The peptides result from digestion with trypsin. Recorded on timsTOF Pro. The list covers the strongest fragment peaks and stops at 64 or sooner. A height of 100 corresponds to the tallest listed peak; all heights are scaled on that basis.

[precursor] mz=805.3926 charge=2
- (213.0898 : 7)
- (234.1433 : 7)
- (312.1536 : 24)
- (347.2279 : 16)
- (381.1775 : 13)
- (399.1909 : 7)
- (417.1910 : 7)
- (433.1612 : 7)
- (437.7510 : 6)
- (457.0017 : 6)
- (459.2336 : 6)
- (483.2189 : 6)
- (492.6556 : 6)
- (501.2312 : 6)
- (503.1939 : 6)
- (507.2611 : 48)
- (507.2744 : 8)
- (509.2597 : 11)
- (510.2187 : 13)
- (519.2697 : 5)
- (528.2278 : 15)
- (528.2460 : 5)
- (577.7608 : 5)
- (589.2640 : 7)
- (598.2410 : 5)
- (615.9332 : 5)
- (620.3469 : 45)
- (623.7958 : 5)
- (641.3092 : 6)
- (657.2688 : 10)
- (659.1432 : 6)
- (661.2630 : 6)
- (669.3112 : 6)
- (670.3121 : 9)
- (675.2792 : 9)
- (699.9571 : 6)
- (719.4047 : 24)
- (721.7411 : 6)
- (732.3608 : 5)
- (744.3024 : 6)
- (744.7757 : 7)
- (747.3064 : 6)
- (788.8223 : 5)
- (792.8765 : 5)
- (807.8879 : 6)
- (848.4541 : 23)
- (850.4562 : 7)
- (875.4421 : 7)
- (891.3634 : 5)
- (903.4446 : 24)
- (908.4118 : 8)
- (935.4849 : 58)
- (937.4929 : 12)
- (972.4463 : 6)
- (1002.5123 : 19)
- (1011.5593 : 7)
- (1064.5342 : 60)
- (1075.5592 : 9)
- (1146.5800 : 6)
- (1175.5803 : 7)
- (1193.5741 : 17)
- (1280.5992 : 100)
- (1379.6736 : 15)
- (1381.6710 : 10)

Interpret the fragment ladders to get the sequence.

Precursor (2+) at m/z 805.3926: neutral mass 1608.771 Da.

y series | from C-terminus | start H2O + H+ (19.018):
y2 234.1433: +215.1255 = maybe K + S; order not shown
y3 347.2279: +113.0846 = L/I
y4 507.2611: +160.0332 = C(+57.02)
y5 620.3469: +113.0858 = L/I
y6 719.4047: +99.0578 = V
y7 848.4541: +129.0494 = E
y8 935.4849: +87.0308 = S
y9 1064.5342: +129.0493 = E
y10 1193.5741: +129.0399 = E
y11 1280.5992: +87.0251 = S
y12 1379.6736: +99.0744 = V
MH+ - last y ion: 230.10 = maybe E + T, or M + V; order not shown

b ions read from the N-terminal end; the starting point is a proton (1.007):
b(n) 417.1910: +416.1837 = residues left unassigned
b(n) 675.2792: +258.0882 = tentatively E + E
b(n) 891.3634: +216.0842 = maybe D + T, or E + S; order not shown

Sequence with mass gaps: {230.10}VSEESEVLC(cam)L{215.1255}. Any L could be I.

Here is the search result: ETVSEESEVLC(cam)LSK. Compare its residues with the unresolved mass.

ET accounts for the 230.10 gap (calc. 230.090).
SK accounts for the 215.1255 gap (calc. 215.127).
The peptide's calculated mass is 1608.755 Da.

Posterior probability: 90%
Fragment ions: 1280.60 -> y11 | 1064.53 -> y9 | 935.48 -> y8 | 507.26 -> y4 | 620.35 -> y5 | 312.15 -> b3-H2O | 719.40 -> y6 | 848.45 -> y7 | 1193.57 -> y10 | 347.23 -> y3 | 528.23 -> b5-H2O | 1379.67 -> y12 | 657.27 -> b6-H2O | 675.28 -> b6 | 417.19 -> b4 | 399.19 -> b4-H2O | 213.09 -> b2-H2O | 1175.58 -> y10-H2O | 234.14 -> y2 | 744.30 -> b7-H2O | 459.23 -> y8-H2O²⁺ | 732.36 -> y13-NH3²⁺ | 891.36 -> b8